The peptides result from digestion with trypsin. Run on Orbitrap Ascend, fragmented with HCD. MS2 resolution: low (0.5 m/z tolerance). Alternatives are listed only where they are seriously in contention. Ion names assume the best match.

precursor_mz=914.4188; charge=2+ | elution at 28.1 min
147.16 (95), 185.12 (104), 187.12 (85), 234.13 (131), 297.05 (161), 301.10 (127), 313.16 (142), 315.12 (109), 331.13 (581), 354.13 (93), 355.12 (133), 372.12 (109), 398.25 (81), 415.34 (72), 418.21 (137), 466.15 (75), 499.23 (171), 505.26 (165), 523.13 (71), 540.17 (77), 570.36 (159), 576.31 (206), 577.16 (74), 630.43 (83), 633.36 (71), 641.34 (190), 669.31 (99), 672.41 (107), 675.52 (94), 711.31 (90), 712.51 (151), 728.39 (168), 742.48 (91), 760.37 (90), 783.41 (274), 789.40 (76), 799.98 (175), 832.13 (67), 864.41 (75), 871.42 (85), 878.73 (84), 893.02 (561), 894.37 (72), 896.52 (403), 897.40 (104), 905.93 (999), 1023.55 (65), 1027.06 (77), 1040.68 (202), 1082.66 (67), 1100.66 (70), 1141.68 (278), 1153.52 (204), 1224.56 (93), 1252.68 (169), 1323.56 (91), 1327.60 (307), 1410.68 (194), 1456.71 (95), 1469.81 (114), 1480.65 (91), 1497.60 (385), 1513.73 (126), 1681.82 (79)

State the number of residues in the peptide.
The peptide has 19 residues.

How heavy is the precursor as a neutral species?
Applying (m/z − 1.00728) × 2 yields 1826.823 Da.

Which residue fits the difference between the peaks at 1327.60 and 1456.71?
Gap of 129.11 observed, consistent with residue mass 129.04 for glutamate (E).

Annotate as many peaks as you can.
y1 +R(+10) at 185.12, y4 +AAA at 398.25, y5 +T at 499.23, y6 +A at 570.36, y7 +A at 641.34, y8 +A at 712.51, y9 +A at 783.41, y11 +QE at 1040.68, y12 +T at 1141.68, y14 +GE at 1327.60, y15 +E at 1456.71, y16 +G at 1513.73, b2 +EG at 187.12, b3 +Q at 315.12, b4 +G at 372.12, y10-H2O at 894.37, y11-NH3 at 1023.55, y13-H2O at 1252.68, y18-NH3 at 1681.82, b3-H2O at 297.05, b4-H2O at 354.13, b4-NH3 at 355.12, b6-H2O at 540.17, b7-H2O at 669.31, a8 at 760.37

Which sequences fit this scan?
EGQGEGETQEAAAATAAAR(+10) (confident)

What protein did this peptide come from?
Epiplakin (EPPK1, P58107), residues 3681 to 3699.

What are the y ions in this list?
y1, y4, y5, y6, y7, y8, y9, y11, y12, y14, y15 and y16.